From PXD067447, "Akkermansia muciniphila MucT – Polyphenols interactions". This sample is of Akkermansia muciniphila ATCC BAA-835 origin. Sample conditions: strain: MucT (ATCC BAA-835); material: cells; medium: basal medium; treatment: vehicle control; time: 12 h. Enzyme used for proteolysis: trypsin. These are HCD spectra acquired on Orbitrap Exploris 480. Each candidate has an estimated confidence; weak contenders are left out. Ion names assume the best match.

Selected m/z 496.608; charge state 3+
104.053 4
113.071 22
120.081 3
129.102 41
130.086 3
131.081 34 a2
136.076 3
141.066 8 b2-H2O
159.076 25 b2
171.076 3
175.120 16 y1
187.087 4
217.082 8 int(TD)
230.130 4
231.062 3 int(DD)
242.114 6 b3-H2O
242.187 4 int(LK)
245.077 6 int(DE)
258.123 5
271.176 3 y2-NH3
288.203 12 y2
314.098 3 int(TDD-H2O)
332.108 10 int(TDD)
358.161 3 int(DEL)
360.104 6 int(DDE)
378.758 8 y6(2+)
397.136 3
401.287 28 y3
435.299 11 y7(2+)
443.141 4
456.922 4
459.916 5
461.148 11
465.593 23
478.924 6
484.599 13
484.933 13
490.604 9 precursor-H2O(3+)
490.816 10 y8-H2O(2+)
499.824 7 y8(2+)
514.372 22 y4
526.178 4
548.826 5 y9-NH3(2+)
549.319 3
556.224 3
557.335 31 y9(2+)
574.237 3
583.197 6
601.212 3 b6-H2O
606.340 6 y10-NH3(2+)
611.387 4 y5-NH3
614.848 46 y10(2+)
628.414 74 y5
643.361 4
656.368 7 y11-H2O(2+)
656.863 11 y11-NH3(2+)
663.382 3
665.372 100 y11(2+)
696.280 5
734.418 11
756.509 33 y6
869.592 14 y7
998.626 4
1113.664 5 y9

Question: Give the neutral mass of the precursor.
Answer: It is 1486.802 Da, since (m/z − 1.00728) × 3 gives that value.

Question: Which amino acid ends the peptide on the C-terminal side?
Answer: Arginine, symbol R.

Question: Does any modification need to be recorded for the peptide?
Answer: No, none to report.

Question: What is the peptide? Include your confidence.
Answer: GTTDDELKNLLIR
Match confidence: 0.99

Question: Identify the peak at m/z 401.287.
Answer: Ion: y3. m/z: 401.287. Corresponds to the last 3 residues (LIR), charge 1+.